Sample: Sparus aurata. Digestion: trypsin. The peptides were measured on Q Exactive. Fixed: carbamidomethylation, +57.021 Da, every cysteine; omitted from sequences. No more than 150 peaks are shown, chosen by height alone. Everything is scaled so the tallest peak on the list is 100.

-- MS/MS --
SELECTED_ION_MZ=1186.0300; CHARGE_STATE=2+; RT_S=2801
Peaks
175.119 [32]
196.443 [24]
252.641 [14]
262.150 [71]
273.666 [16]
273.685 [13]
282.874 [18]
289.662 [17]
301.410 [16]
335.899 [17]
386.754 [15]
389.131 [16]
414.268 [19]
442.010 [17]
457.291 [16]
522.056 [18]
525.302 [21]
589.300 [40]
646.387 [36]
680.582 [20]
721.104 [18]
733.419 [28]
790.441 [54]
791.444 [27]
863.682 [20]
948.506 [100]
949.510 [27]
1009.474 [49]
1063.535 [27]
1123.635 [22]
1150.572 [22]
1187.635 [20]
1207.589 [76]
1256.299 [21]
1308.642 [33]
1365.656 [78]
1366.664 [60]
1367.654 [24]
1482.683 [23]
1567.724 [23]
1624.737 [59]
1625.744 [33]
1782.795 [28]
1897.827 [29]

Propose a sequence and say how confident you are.
VTEGSDGTGSDGTGSDGTGSGTLLSR - 99%

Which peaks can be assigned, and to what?
  175.119 y1
  262.150 y2
  389.131 int. EGSD
  646.387 y6
  733.419 y7
  790.441 y8
  791.444 y8 isotope
  948.506 y10
  949.510 y10 isotope
  1063.535 y11
  1150.572 y12
  1207.589 y13
  1308.642 y14
  1365.656 y15
  1366.664 y15 isotope
  1567.724 y17
  1624.737 y18
  1625.744 y18 isotope
  1782.795 y20
  1897.827 y21

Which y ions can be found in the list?
y1, y2, y6, y7, y8, y10, y11, y12, y13, y14, y15, y17, y18, y20 and y21.

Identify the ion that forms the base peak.
At m/z 948.506: y10, corresponding to the last 10 residues (GTGSGTLLSR), charge 1+.